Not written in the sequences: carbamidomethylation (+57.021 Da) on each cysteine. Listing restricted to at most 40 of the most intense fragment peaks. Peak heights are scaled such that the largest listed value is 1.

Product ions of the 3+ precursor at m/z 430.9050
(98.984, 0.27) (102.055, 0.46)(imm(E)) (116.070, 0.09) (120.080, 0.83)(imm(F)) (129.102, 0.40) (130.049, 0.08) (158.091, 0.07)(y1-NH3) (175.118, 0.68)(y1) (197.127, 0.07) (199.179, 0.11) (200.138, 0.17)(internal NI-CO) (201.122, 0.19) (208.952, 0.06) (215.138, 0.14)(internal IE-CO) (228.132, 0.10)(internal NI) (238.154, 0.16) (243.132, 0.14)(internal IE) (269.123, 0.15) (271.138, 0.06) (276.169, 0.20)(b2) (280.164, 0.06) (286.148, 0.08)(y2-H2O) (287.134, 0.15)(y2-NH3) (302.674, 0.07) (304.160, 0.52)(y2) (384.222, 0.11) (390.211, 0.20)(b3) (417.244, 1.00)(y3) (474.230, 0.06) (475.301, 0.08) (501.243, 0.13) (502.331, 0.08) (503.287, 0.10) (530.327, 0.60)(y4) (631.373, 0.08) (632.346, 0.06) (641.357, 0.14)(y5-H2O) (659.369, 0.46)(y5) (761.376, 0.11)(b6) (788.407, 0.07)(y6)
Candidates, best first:
1. FKNIEELIER, firm
PTMs: none | Monoisotopic mass: 1289.6980 Da | Mass error: -3.7 ppm | Explained intensity: 71% | Cleavages seen: 8 of 9 | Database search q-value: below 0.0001 | From protein: aldehyde dehydrogenase (NAD(+)) (MEDL_37064, A0A8S3T4E0) | Taxon: Mytilus edulis | Observed mass: 1289.693 Da | Residues the ladder does not order: F1-K2

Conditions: The sample was obtained from Mytilus edulis. Experimental condition: material: digestive gland mitochondria; extract: phosphoprotein enrichment; treatment: hypoxia-reoxygenation (10 min anoxia, 15 min reoxygenation). The peptides come from proteins digested with trypsin. For these measurements the instrument was Q Exactive.